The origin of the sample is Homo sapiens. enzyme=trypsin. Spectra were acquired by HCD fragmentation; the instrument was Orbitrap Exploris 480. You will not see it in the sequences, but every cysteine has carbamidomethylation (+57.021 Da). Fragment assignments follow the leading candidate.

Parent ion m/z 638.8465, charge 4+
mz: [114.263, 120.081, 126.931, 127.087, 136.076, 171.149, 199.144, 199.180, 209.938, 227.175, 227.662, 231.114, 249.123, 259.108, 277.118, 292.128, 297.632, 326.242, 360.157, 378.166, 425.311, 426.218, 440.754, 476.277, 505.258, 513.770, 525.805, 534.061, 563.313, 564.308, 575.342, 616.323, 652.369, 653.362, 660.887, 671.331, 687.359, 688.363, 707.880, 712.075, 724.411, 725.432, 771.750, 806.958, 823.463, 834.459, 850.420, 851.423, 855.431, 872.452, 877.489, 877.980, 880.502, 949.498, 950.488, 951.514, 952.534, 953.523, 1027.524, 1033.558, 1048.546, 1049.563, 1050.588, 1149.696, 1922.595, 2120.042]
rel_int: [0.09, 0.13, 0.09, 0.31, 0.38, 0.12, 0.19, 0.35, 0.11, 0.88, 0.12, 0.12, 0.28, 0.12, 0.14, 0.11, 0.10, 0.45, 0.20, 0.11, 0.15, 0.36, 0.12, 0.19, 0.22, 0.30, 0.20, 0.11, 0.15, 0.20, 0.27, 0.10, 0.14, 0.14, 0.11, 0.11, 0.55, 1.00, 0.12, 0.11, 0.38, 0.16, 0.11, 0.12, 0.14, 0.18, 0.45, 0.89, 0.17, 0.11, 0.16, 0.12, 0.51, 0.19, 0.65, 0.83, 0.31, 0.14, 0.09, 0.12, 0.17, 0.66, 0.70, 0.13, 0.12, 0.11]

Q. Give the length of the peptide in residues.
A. Residue count: 24.

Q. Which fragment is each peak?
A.
| m/z | ion |
|---|---|
| 653.362 | y6 |
| 724.411 | y7 |
| 823.463 | y8 |
| 880.502 | y9 |
| 440.754 | y9++ |
| 476.277 | y10++ |
| 1050.588 | y11 |
| 525.805 | y11++ |
| 1149.696 | y12 |
| 575.342 | y12++ |
| 660.887 | y13++ |
| 877.489 | y17++ |
| 277.118 | b2 |
| 378.166 | b3 |
| 671.331 | b6 |
| 950.488 | b18++ |
| 652.369 | y13-NH3++ |
| 259.108 | b2-H2O |
| 360.157 | b3-H2O |
| 249.123 | a2 |
| 120.081 | F immonium |
| 136.076 | Y immonium |

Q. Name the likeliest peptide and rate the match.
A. EFTPPVQAAYQK[Carbamyl]VVAGVANALAHK
ID confidence: 90%
Other contenders: n/a

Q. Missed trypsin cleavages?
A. Missed sites: 0.